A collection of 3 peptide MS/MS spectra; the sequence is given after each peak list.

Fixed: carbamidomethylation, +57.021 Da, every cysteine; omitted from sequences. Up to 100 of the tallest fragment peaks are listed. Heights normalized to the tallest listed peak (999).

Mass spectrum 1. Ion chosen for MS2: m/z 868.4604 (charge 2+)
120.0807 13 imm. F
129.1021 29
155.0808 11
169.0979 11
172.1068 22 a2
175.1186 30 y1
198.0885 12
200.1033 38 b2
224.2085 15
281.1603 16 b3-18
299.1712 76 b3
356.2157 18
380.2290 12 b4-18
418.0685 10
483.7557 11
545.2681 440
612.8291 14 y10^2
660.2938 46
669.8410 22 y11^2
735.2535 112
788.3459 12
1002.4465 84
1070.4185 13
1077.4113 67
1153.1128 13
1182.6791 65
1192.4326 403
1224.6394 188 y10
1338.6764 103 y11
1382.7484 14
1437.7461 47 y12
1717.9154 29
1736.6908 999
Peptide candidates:
  QAVVNPENTFFSVKR (90%)

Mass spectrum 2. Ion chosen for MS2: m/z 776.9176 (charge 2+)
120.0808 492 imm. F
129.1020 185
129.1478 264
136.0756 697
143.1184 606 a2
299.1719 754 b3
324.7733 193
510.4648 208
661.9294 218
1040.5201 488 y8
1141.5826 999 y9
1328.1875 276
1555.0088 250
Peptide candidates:
  GIQITSGFFQIWR (90%)

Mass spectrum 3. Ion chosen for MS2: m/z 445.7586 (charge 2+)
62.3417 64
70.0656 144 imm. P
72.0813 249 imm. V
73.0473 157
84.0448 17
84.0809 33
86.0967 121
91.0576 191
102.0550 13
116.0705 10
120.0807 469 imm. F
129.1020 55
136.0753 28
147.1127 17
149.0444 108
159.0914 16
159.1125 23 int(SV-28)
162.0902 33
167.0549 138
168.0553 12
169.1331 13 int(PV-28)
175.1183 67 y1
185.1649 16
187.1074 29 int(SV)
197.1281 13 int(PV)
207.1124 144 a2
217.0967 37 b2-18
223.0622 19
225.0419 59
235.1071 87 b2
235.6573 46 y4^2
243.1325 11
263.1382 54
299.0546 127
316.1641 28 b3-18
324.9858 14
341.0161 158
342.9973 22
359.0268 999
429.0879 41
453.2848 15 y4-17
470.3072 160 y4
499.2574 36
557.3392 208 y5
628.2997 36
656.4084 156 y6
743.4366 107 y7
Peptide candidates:
  FSVSPVVR (90%)

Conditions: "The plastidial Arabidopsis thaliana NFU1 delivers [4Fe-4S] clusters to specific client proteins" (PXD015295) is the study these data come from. The biological material was derived from Arabidopsis thaliana. The peptides come from proteins digested with trypsin. The mass spectrometer used for acquisition was Q Exactive. These are deconvoluted peaks, so an ion of higher charge, the precursor included, can appear at its 1+ m/z.